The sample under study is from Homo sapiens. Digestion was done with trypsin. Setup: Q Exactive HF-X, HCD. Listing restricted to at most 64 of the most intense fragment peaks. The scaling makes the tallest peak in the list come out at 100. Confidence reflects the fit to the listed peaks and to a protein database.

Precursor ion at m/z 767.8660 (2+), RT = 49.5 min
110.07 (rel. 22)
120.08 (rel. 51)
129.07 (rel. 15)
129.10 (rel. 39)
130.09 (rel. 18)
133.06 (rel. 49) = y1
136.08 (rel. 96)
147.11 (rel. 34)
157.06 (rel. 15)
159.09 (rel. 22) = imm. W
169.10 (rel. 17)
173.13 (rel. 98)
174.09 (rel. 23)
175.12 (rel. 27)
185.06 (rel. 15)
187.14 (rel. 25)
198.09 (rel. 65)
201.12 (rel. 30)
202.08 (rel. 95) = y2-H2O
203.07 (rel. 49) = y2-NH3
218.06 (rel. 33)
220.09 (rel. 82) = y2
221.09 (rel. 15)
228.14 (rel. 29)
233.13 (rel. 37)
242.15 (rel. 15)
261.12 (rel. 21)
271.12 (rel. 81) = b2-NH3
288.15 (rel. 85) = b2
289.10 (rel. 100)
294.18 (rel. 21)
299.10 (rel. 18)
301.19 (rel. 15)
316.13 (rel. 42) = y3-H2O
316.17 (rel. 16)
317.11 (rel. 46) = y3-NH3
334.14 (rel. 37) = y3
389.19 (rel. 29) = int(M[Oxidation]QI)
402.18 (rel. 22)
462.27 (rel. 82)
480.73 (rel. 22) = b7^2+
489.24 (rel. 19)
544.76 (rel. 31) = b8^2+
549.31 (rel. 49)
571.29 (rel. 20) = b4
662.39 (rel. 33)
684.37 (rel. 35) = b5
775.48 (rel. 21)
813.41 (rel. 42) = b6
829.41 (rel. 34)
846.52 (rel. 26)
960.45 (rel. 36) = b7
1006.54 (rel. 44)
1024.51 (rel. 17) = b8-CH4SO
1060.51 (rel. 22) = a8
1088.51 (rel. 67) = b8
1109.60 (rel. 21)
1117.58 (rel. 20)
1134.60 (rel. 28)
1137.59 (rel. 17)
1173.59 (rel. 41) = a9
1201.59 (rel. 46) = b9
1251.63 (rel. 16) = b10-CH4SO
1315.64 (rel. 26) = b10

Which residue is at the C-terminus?
Asparagine, N.

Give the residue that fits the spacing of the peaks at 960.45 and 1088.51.
Delta = 128.06; match: glutamine (Q) (residue mass 128.06).

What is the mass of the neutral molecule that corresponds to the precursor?
With 1.00728 as the proton mass, (m/z − 1.00728) × 2 = 1533.717 Da.

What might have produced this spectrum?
{"MRPWLEM[Oxidation]QINSN": 0.99}

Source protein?
Interferon regulatory factor 1 (IRF1, P10914), residues 8 to 19.

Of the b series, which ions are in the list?
b2, b4, b5, b6, b7, b8, b9 and b10.